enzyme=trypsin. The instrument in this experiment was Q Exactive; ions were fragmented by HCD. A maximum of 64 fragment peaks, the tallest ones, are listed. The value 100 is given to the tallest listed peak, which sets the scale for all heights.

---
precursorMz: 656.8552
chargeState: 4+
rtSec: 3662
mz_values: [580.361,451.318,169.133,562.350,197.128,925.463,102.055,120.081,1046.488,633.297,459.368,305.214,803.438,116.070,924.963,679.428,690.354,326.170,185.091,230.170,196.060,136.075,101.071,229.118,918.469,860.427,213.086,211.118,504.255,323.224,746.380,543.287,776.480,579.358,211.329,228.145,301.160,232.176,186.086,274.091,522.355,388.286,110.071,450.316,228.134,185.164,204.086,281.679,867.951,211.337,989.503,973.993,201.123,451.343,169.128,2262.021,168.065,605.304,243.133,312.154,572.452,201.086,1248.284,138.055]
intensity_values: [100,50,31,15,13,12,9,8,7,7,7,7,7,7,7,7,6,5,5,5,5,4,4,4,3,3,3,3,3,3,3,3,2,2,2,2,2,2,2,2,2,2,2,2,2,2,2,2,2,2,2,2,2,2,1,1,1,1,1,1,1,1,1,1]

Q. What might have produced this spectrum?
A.
- ARFEELNADLFRGTLDPVEK(tmtpro) (very high, 99%)

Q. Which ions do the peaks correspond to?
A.
102.055 imm. E
120.081 imm. F
169.133 int(PV-CO)
185.091 int(DP-CO)
186.086 int(NA)
197.128 int(PV)
201.123 int(DL-CO)
211.118 b2-NH3
213.086 int(DP)
228.134 int(LN)
228.145 b2
229.118 int(DL)
243.133 int(EL)
281.679 y2-H2O 2+
305.214 cleaved tag
312.154 int(DPV)
326.170 int(LDP)
451.318 y1
504.255 b4
562.350 y2-H2O
580.361 y2
605.304 a5
633.297 b5
679.428 y3
746.380 b6
776.480 y4
860.427 b7
924.963 b16 2+
925.463 b16 2+ 13C
1046.488 b9

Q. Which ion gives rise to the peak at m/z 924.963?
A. What appears at m/z 924.963 is b16 2+, namely the first 16 residues (ARFEELNADLFRGTLD), charge 2+.